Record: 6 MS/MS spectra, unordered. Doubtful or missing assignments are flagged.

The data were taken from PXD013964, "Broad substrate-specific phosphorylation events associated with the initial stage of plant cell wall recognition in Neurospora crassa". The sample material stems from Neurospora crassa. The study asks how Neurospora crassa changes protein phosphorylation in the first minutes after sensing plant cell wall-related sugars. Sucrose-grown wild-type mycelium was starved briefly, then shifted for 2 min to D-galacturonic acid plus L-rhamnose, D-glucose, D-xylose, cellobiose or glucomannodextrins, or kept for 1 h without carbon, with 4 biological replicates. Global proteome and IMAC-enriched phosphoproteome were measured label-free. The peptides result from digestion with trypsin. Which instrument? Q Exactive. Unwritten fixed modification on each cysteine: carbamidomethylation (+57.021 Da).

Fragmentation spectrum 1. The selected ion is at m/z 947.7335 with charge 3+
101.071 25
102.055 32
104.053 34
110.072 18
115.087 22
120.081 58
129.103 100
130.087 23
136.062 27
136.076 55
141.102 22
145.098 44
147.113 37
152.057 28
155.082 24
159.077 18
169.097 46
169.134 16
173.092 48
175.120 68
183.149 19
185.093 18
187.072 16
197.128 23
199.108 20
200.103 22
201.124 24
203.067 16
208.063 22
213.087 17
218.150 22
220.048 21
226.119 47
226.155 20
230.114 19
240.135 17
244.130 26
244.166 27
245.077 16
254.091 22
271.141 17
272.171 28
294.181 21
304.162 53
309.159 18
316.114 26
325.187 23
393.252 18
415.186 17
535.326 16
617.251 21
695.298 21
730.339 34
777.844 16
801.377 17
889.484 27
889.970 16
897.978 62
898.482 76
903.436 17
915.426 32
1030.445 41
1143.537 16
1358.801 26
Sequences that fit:
* TAGTLKSEDYMEDSALDNALS[+79.9663]EDER with an M+1 precursor (0.90)
Calculated monoisotopic mass: 2839.1743 Da
Bonds covered: 5 of 24
Measured neutral mass: 2840.179 Da (M+1 peak)
Interpreted peaks:
* 102.055 = immonium E
* 104.053 = immonium M
* 136.076 = immonium Y
* 145.098 = a2
* 155.082 = b2-H2O
* 173.092 = b2
* 175.120 = y1
* 230.114 = b3
* 304.162 = y2
* 617.251 = y5-H3PO4
* 730.339 = y6-H3PO4
* 801.377 = y7-H3PO4
* 903.436 = b9
* 915.426 = y8-H3PO4
* 1030.445 = y9-H3PO4
* 1143.537 = y10-H3PO4

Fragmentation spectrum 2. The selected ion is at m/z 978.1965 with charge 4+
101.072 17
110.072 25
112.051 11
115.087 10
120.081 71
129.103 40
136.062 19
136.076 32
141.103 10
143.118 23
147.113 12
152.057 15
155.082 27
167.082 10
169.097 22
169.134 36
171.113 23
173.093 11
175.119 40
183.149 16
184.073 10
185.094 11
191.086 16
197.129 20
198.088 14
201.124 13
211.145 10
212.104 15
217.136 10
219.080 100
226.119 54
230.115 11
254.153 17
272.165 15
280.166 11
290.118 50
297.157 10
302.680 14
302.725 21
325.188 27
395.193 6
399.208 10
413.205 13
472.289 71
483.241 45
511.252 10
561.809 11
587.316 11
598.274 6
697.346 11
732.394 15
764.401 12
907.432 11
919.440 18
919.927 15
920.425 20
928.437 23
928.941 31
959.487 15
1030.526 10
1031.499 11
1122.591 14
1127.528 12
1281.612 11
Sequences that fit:
* M[+15.9949]AAPVSEPNLGGS[+79.9663]PPRNHQAPVQDAYSNTQVDGHNR with an M+2 precursor (0.40)
* M[+15.9949]AAPVS[+79.9663]EPNLGGSPPRNHQAPVQDAYSNTQVDGHNR with an M+2 precursor (0.10)
These differ only in where the modification sits.
Measured neutral mass: 3908.757 Da (M+2 peak)
Interpreted peaks for the first candidate:
* 101.072 = immonium Q
* 110.072 = immonium H
* 136.076 = immonium Y
* 155.082 = b2-CH4SO
* 175.119 = y1
* 191.086 = a2
* 219.080 = b2
* 226.119 = b3-CH4SO
* 290.118 = b3
* 297.157 = QAP internal
* 325.188 = PNL internal
* 413.205 = y7 2+
* 483.241 = y4
* 511.252 = PVQDA internal
* 598.274 = y5
* 697.346 = y6
* 1127.528 = y10

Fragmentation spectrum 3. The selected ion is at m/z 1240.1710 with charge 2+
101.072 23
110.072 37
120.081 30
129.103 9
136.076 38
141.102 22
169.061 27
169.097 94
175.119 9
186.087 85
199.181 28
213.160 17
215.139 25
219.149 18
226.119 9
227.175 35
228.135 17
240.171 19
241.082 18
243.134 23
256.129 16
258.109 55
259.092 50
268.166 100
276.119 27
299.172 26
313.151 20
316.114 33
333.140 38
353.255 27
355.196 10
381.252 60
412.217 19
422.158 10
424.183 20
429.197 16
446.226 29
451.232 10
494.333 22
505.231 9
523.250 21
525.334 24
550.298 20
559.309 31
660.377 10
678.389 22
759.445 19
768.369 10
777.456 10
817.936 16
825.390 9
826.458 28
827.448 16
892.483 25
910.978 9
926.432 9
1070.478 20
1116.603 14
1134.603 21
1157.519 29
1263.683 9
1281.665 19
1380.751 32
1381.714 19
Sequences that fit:
* ELLGHKVDLEFVQGSPAVLLGQE with an M+1 precursor (0.99)
Calculated monoisotopic mass: 2477.3166 Da
Bonds covered: 14 of 22
Measured neutral mass: 2478.327 Da (M+1 peak)
Interpreted peaks:
* 101.072 = immonium Q
* 110.072 = immonium H
* 120.081 = immonium F
* 215.139 = a2
* 243.134 = b2
* 256.129 = SPA internal
* 258.109 = y2-H2O
* 259.092 = y2-NH3
* 268.166 = PAV internal
* 276.119 = y2
* 299.172 = LGQ internal
* 313.151 = GSPA internal
* 316.114 = y3-NH3
* 333.140 = y3
* 355.196 = SPAV internal
* 381.252 = PAVL internal
* 429.197 = y4-NH3
* 446.226 = y4
* 494.333 = PAVLL internal
* 505.231 = DLEF internal
* 550.298 = b5
* 559.309 = y5
* 660.377 = b6-H2O
* 678.389 = b6
* 759.445 = b7-H2O
* 777.456 = b7
* 817.936 = b15-H2O 2+
* 826.458 = y8
* 892.483 = b8
* 910.978 = b17 2+
* 1116.603 = b10-H2O
* 1134.603 = b10
* 1263.683 = b11-H2O
* 1281.665 = b11
* 1380.751 = b12

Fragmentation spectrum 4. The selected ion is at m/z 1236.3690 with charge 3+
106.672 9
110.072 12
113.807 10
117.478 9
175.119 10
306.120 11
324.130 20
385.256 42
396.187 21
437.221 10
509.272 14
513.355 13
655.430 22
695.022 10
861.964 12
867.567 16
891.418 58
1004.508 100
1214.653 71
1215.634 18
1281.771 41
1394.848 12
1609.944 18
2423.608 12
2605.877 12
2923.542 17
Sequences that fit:
* HADPIEEVLPLPGGTTLLAATGSAISVLDLVAAKPLR with an M+1 precursor (0.90)
Calculated monoisotopic mass: 3705.0717 Da
Bonds covered: 12 of 36
Measured neutral mass: 3706.085 Da (M+1 peak)
Interpreted peaks:
* 110.072 = immonium H
* 175.119 = y1
* 306.120 = b3-H2O
* 324.130 = b3
* 385.256 = y3
* 513.355 = y4
* 655.430 = y6
* 861.964 = b17-H2O 2+
* 867.567 = y8
* 891.418 = b8
* 1004.508 = b9
* 1214.653 = b11
* 1281.771 = y12
* 1394.848 = y13
* 1609.944 = y16

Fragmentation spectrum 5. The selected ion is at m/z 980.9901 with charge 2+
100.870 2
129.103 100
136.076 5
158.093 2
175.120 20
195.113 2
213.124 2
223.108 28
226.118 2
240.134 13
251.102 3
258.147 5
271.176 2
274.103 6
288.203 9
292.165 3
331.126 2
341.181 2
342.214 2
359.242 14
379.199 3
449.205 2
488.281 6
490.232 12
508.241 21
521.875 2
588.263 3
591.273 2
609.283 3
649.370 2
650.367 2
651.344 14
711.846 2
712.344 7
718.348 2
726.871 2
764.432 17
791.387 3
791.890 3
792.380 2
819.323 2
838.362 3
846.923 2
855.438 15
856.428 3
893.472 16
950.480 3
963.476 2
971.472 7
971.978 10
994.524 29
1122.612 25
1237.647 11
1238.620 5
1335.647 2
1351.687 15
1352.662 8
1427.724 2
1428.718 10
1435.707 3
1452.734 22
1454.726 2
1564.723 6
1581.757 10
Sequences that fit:
* SYKETNDKTELYEALR with an M+1 precursor (0.99)
Calculated monoisotopic mass: 1958.9585 Da
Bonds covered: 14 of 15
Measured neutral mass: 1959.966 Da (M+1 peak)
Interpreted peaks:
* 136.076 = immonium Y
* 158.093 = y1-NH3
* 175.120 = y1
* 223.108 = a2
* 240.134 = KE-H2O internal
* 251.102 = b2
* 258.147 = KE internal
* 271.176 = y2-NH3
* 288.203 = y2
* 292.165 = YK internal
* 331.126 = TND internal
* 342.214 = y3-NH3
* 359.242 = y3
* 379.199 = b3
* 488.281 = y4
* 490.232 = b4-H2O
* 508.241 = b4
* 591.273 = b5-H2O
* 609.283 = b5
* 651.344 = y5
* 718.348 = y12-NH3 2+
* 726.871 = y12 2+
* 764.432 = y6
* 791.387 = y13 2+
* 791.890 = y13 2+ 13C
* 792.380 = b13-H2O 2+
* 838.362 = b7
* 846.923 = y14-NH3 2+
* 855.438 = y14 2+
* 893.472 = y7
* 971.472 = precursor-H2O 2+
* 971.978 = precursor-NH3 2+
* 994.524 = y8
* 1122.612 = y9
* 1237.647 = y10
* 1351.687 = y11
* 1435.707 = y12-NH3
* 1452.734 = y12
* 1564.723 = y13-NH3
* 1581.757 = y13

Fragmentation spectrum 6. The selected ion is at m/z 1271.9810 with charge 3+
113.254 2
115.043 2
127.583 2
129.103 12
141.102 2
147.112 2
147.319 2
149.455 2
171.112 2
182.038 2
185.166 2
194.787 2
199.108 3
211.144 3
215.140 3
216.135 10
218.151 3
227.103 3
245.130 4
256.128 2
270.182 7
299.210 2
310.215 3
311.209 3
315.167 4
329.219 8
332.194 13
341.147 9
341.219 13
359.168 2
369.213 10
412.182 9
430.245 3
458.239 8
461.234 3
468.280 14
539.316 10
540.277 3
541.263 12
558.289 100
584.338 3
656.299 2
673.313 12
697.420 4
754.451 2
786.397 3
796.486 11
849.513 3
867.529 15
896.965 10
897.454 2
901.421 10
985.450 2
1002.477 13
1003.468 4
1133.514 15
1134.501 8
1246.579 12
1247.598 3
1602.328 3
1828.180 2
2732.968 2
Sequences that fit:
* SKIPTGIVAPFGGVIENNADETLEILMTDLDPENAK with an M+2 precursor (0.55)
* SKIPTGIVAPFGGVIEN[+0.9840]NADETLEILMTDLDPENAK with an M+1 precursor (0.15)
* SKIPTGIVAPFGGVIENN[+0.9840]ADETLEILMTDLDPENAK with an M+1 precursor (0.15)
Deamidation and a 13C precursor both add about 1 Da.
Measured neutral mass: 3812.921 Da (M+2 peak)
Interpreted peaks for the first candidate:
* 129.103 = y1-H2O
* 147.112 = y1
* 171.112 = GI internal
* 199.108 = b2-NH3
* 211.144 = IP internal
* 215.140 = TL internal
* 216.135 = b2
* 218.151 = y2
* 227.103 = PE internal
* 245.130 = PF internal
* 256.128 = PTG internal
* 270.182 = GIV internal
* 311.209 = b3-H2O
* 315.167 = y3-NH3
* 329.219 = b3
* 332.194 = y3
* 341.147 = PEN internal
* 341.219 = GIVA internal
* 359.168 = PFGG internal
* 369.213 = IPTG internal
* 412.182 = PENA internal
* 458.239 = PFGGV internal
* 461.234 = y4
* 468.280 = PTGIV internal
* 539.316 = PTGIVA internal
* 540.277 = y5-H2O
* 541.263 = y5-NH3
* 558.289 = y5
* 584.338 = b6
* 656.299 = y6-NH3
* 673.313 = y6
* 697.420 = b7
* 786.397 = y7
* 796.486 = b8
* 849.513 = b9-H2O
* 867.529 = b9
* 901.421 = y8
* 985.450 = y9-NH3
* 1002.477 = y9
* 1133.514 = y10
* 1246.579 = y11